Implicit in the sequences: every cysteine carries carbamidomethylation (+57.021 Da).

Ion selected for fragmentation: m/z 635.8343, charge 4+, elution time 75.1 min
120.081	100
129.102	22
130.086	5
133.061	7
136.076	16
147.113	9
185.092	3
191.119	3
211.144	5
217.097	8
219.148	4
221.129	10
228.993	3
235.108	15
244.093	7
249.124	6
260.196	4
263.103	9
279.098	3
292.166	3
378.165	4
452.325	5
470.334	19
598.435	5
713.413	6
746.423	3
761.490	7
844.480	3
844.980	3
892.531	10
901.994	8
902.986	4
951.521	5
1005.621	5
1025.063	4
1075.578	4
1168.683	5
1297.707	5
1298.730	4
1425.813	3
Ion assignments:
mz,ion
147.113,y1
260.196,y2
470.334,y4
598.435,y5
761.490,y6
892.531,y7
1005.621,y8
1168.683,y9
1297.707,y10
1425.813,y11
713.413,y11 2+
844.480,y13 2+
901.994,y14 2+
951.521,y15 2+
1025.063,y16 2+
1075.578,y17 2+
263.103,b2
129.102,y1-H2O
130.086,y1-NH3
452.325,y4-H2O
235.108,a2
211.144,int. PL
221.129,int. TF-CO
244.093,int. DQ
249.124,int. TF
279.098,int. DY
292.166,int. YK
378.165,int. VDY
120.081,immonium F
136.076,immonium Y
844.980,y13 2+ M+1
Top candidate: FDQTFVDYVKEYLMYKPLIK, 0.99
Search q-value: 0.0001
Neutral mass: 2539.308 Da
Stretches of unproven order: F1-D2, Y8-V9, P17-L18

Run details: Sample conditions: organism: Metallosphaera javensis; material: whole cells; treatment: none (host monoculture). The protein sample was treated with trypsin for digestion. Instrument used: Orbitrap Exploris 480. Fragmentation used: HCD.